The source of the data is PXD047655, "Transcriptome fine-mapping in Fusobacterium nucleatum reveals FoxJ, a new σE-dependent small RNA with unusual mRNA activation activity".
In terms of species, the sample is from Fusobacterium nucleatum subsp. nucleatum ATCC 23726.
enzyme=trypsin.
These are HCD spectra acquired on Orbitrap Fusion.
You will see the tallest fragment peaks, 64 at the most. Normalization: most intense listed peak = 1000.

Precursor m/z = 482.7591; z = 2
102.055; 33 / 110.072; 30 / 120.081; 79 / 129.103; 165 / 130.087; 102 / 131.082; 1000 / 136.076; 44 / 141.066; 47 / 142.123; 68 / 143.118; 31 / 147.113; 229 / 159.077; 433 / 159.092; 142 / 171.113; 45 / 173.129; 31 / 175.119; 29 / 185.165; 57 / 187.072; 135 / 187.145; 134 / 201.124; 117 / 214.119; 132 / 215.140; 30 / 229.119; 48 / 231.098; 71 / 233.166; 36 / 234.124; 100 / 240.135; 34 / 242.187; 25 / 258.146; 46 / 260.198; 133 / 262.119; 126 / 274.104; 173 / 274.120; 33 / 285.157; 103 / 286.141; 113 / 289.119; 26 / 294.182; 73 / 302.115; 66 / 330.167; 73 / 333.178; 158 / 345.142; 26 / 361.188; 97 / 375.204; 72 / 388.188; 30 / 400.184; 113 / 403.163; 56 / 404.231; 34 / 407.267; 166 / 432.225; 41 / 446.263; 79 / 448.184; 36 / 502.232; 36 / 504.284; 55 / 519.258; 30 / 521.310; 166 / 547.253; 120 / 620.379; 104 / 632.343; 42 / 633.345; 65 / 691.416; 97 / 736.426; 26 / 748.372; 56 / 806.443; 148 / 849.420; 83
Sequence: SADAVNFLK
P(correct): 0.99
Modified residues: none; Formula: C43H69N11O14; Precursor mass error: +1.1 ppm; Matched intensity: 67%; Bonds covered: 7 of 8; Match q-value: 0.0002; Taxon: Fusobacterium nucleatum; Neutral mass: 963.504 Da
Peaks accounted for: 147.11 [y1+], 260.20 [y2+], 407.27 [y3+], 521.31 [y4+], 620.38 [y5+], 691.42 [y6+], 806.44 [y7+], 159.08 [b2+], 274.10 [b3+], 345.14 [b4+], 129.10 [y1-H2O+], 130.09 [y1-NH3+], 242.19 [y2-H2O+], 504.28 [y4-NH3+], 141.07 [b2-H2O+], 131.08 [a2+], 143.12 [internal AV-CO], 171.11 [internal AV], 187.07 [internal AD], 214.12 [internal VN], 234.12 [internal NF-CO], 262.12 [internal NF], 285.16 [internal AVN], 286.14 [internal DAV], 361.19 [internal VNF], 375.20 [internal NFL], 400.18 [internal DAVN], 432.23 [internal AVNF], 120.08 [immonium F]
Another precursor seems to contribute: ITDWLGEK [z=2] - 215.14 [b2+], 330.17 [b3+], 333.18 [y3+], 446.26 [y4+], 632.34 [y5+]